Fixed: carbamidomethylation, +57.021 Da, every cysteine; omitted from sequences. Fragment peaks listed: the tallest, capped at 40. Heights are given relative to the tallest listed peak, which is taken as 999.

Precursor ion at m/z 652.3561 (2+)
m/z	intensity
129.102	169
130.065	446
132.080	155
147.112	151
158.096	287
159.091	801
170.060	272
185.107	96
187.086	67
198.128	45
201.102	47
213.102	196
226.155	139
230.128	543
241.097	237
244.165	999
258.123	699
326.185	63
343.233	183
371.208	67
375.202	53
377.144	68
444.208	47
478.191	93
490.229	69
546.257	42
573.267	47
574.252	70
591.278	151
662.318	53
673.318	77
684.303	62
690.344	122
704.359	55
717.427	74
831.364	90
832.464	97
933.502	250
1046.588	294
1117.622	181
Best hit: WALTDNFLVPK - very strong
PTMs: none | Formula: C63H94N14O16 | Error: +0.3 ppm | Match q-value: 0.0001 | Precursor neutral mass: 1302.698 Da
Assignments: 129.102: y1-H2O, 147.112: y1, 159.091: imm. W, 226.155: y2-H2O, 230.128: a2, 244.165: y2, 258.123: b2, 343.233: y3, 371.208: b3, 375.202: NFL internal, 377.144: DNF internal, 444.208: LTDN internal, 478.191: TDNF internal, 490.229: DNFL internal, 684.303: b6-NH3, 717.427: y6, 831.364: b7-NH3, 933.502: y8, 1046.588: y9, 1117.622: y10

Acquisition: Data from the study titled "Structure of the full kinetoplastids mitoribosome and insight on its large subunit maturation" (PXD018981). The study's record names Leishmania tarentolae and Trypanosoma cruzi cruzi. Digestion enzyme: trypsin. Measured on Q Exactive.